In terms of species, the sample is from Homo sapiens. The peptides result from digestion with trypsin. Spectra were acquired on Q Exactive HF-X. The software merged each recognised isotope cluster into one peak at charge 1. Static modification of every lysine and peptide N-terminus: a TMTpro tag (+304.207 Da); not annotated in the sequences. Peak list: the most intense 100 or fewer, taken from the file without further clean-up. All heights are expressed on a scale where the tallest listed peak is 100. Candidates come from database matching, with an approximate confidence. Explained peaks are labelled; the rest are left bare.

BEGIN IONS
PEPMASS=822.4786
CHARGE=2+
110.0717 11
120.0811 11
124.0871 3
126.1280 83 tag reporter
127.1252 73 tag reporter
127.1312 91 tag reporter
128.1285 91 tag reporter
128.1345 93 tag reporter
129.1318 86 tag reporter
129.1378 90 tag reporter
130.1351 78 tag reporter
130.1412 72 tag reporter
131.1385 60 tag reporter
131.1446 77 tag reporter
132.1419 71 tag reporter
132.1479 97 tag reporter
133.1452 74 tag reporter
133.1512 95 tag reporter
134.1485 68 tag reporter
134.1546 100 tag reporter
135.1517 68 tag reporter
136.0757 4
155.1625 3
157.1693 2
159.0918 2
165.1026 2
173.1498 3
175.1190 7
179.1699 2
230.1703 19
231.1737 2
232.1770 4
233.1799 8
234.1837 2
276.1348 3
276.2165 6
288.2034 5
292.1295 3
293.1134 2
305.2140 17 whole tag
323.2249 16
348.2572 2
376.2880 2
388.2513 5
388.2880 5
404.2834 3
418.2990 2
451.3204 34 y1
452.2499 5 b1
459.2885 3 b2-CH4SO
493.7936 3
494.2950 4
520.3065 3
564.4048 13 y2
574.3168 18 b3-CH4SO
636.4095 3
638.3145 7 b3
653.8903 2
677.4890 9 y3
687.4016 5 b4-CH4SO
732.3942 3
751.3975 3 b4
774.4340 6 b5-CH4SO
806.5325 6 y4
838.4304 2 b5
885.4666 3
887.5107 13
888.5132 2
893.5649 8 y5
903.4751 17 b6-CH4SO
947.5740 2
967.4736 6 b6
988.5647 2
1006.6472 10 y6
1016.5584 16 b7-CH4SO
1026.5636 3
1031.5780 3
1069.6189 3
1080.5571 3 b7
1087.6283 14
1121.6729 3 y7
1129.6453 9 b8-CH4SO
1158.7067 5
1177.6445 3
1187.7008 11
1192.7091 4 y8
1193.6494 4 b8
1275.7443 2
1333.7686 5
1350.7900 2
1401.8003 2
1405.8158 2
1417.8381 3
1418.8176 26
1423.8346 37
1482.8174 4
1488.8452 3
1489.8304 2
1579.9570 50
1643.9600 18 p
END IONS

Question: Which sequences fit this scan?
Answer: M[Oxidation]ADLSELLK
Probability: 99%

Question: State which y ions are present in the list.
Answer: y1, y2, y3, y4, y5, y6, y7 and y8.

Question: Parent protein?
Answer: Heme oxygenase 2 (HMOX2, P30519), residues 30 to 38.

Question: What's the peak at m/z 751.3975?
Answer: What appears at m/z 751.3975 is b4, namely the first 4 residues (MADL), charge 1+.